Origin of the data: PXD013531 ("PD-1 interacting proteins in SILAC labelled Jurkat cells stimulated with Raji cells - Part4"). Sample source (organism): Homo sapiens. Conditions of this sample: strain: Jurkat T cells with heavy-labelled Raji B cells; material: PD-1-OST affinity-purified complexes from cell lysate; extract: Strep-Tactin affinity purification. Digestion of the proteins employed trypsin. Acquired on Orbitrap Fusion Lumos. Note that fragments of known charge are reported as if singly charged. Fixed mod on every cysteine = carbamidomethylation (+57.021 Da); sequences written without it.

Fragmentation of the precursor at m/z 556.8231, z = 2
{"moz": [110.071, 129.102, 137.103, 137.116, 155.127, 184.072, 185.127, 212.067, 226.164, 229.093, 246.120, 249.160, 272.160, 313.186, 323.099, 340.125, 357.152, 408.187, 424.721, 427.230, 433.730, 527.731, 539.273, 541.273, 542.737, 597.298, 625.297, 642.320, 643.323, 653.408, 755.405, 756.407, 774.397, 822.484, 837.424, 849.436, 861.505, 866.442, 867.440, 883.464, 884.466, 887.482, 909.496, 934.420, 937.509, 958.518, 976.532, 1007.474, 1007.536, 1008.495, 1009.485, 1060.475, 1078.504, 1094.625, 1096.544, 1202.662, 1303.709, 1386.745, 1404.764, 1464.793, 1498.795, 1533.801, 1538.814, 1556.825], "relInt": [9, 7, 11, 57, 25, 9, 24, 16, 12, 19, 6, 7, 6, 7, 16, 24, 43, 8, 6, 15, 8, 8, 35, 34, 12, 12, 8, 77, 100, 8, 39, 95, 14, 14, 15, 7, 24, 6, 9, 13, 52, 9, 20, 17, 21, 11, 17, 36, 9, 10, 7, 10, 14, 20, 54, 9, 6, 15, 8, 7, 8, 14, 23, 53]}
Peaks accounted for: 155.13 is y1 +K(+8), 226.16 is y2 +A, 653.41 is y6, 861.51 is y8 +AH, 976.53 is y9 +D, 774.40 is b7, 887.48 is b8 +L, 958.52 is b9 +A, 137.12 is y1-18, 110.07 is imm(H)
Top hit: K(+8)DAHSNLLAK(+8) [80%]; or something else [20%]